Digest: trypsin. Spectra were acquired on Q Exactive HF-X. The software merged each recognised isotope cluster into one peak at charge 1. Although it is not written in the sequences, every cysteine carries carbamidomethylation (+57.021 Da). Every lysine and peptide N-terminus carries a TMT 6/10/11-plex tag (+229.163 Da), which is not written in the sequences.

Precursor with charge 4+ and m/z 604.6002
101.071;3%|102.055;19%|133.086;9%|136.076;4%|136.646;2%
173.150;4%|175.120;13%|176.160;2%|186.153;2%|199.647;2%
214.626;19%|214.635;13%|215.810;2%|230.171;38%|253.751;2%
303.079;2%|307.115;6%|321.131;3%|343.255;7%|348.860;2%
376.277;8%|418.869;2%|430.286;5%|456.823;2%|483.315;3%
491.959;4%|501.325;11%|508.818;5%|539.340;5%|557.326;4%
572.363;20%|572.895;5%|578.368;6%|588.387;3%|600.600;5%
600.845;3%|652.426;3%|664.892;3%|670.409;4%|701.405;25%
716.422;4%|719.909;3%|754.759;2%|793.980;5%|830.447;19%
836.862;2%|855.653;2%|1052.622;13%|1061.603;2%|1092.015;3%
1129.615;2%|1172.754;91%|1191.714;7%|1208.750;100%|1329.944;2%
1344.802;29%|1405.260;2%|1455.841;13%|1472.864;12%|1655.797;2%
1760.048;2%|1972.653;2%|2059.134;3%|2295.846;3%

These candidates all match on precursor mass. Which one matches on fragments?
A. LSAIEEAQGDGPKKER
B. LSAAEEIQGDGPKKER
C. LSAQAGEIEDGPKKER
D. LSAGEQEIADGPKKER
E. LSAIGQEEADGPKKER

B fits best.

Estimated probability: 99%
Marked peaks: 101.071 Q immonium | 102.055 E immonium | 175.120 y1 | 230.171 cleaved tag | 343.255 b1 | 430.286 b2 | 483.315 b3-H2O | 501.325 b3 | 572.363 b4 | 578.368 y6-NH3++ | 701.405 b5 | 830.447 b6 | 1172.754 y6 | 1344.802 y8 | 1455.841 y9-NH3 | 1472.864 y9